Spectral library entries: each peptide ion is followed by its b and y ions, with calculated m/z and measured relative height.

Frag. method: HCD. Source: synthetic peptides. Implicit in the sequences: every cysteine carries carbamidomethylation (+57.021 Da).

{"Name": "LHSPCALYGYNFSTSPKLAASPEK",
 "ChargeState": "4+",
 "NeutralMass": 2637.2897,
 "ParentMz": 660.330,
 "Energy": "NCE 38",
 "Mz": [147.113, 251.150, 266.142, 276.155, 298.136, 333.655, 338.182, 343.198, 373.208, 390.197, 422.250, 460.240, 470.777, 514.293, 531.277, 564.817, 595.266, 602.314, 608.333, 666.303, 681.867, 715.398, 738.888, 779.387, 820.420, 843.493, 848.931, 930.462, 940.546, 999.472, 1027.578, 1128.626, 1215.658, 1362.726, 1476.769],
 "intensity": [394, 865, 25, 137, 127, 147, 807, 41, 999, 39, 27, 400, 144, 109, 197, 77, 308, 314, 287, 930, 241, 223, 200, 514, 76, 96, 195, 80, 460, 76, 203, 170, 327, 81, 47],
 "ion": ["y1", "b2", "y5^2+", "y2", "b5^2+", "b6^2+", "b3", "y10^3+", "y3", "b7^2+", "y8^2+", "y4", "y9^2+", "y10^2+", "y5", "y11^2+", "b5", "y6", "y12^2+", "b6", "y13^2+", "y7", "y14^2+", "b7", "y15^2+", "y8", "y16^2+", "y17^2+", "y9", "b9", "y10", "y11", "y12", "y13", "y14"]}

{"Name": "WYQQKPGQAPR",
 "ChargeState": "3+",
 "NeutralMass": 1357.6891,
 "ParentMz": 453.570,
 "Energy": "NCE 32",
 "Mz": [175.119, 272.172, 313.174, 343.209, 350.150, 377.222, 444.722, 471.267, 478.208, 505.281, 528.289, 586.812, 625.342, 734.362, 753.437, 881.495],
 "intensity": [304, 511, 216, 71, 40, 80, 76, 50, 46, 102, 131, 390, 999, 39, 103, 69],
 "ion": ["y1", "y2", "y6^2+", "y3", "b2", "y7^2+", "b7^2+", "y4", "b3", "y9^2+", "y5", "y10^2+", "y6", "b5", "y7", "y8"]}

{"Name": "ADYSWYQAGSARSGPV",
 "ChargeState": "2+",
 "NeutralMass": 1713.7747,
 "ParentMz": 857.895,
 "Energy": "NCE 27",
 "Mz": [187.071, 215.139, 272.160, 350.135, 359.193, 437.167, 465.244, 515.294, 546.775, 586.331, 623.246, 639.815, 673.363, 683.331, 730.384, 764.863, 786.309, 799.355, 801.421, 914.368, 929.480, 985.405, 1042.427, 1092.543, 1129.458, 1278.623, 1356.597, 1365.655, 1443.629, 1500.650, 1528.718],
 "intensity": [41, 210, 56, 178, 42, 233, 14, 169, 26, 177, 133, 54, 185, 16, 884, 27, 93, 21, 909, 45, 844, 68, 13, 999, 11, 241, 76, 117, 27, 62, 9],
 "ion": ["b2", "y2", "y3", "b3", "y4", "b4", "y10^2+", "y5", "y11^2+", "y6", "b5", "y12^2+", "y7", "y13^2+", "y8", "y14^2+", "b6", "b15^2+", "y9", "b7", "y10", "b8", "b9", "y11", "b10", "y12", "b12", "y13", "b13", "b14", "y14"]}